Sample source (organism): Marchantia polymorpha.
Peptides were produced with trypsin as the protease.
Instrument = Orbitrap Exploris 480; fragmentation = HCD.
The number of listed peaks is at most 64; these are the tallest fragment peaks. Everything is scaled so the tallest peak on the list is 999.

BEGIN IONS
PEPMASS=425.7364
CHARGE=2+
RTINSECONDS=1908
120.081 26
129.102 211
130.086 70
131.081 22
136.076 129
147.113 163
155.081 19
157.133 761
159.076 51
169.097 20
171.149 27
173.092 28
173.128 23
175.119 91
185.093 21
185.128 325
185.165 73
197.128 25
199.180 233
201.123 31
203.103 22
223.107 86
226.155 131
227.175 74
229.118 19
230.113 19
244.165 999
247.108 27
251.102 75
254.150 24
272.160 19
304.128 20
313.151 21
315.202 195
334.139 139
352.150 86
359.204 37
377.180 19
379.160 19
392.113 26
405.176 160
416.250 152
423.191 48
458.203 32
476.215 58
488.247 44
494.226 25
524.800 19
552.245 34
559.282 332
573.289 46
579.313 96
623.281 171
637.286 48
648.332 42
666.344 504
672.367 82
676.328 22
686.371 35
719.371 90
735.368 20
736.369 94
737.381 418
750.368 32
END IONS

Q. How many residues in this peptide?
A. 8 residues long.

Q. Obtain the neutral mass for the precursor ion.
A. Multiplying (m/z − 1.00728) by 2 gives a neutral mass of 849.458 Da.

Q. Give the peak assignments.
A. {"y2": 244.165, "a2": 157.133, "y6": 666.344, "y7": 737.381, "b2": 185.128, "y1-H2O": 129.102, "y3": 315.202, "y1": 147.113, "y4": 416.250, "internal-SYT-H2O": 334.139, "y2-H2O": 226.155, "immonium Y": 136.076, "y5": 579.313, "y7-H2O": 719.371, "internal-SYT": 352.150, "internal-SY-CO": 223.107, "internal-SY": 251.102, "y1-NH3": 130.086, "internal-AS": 159.076, "y6-H2O": 648.332, "internal-TA": 173.092, "b3-H2O": 254.150, "internal-AS-CO": 131.081, "internal-AP": 169.097, "internal-TA-H2O": 155.081, "b3": 272.160}

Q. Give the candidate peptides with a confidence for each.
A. LASYTAPK (near certain, 99%)

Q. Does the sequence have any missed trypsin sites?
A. No missed sites.